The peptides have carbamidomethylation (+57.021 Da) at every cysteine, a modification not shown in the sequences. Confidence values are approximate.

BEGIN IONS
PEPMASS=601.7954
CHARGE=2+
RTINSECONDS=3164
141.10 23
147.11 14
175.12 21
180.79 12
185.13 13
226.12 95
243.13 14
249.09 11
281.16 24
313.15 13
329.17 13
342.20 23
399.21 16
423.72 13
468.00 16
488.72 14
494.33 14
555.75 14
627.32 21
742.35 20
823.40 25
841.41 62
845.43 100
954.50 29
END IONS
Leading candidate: M(ox)TIVDEVHSR
Match probability: 0.99
Mods: oxidation on M1
Molecular formula: C49H83N15O18S
Explained intensity: 33%
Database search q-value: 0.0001
Neutral mass: 1201.576 Da
Peak annotations: 175.12: y_1, 249.09: b_2, 399.21: y_3, 627.32: y_5, 742.35: y_6, 823.40: y_7-H2O, 841.41: y_7, 954.50: y_8

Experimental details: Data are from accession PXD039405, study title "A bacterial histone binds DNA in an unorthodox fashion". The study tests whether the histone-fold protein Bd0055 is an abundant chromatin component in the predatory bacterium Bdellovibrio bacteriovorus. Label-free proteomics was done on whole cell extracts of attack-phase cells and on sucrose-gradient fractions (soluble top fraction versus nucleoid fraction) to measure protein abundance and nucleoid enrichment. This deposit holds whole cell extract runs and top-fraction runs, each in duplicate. Sample conditions: organism: Bdellovibrio bacteriovorus; material: cells; extract: whole cell extract; method: Q Exactive, HCD, 120 min gradient. Digest: trypsin. Spectra were acquired by HCD fragmentation.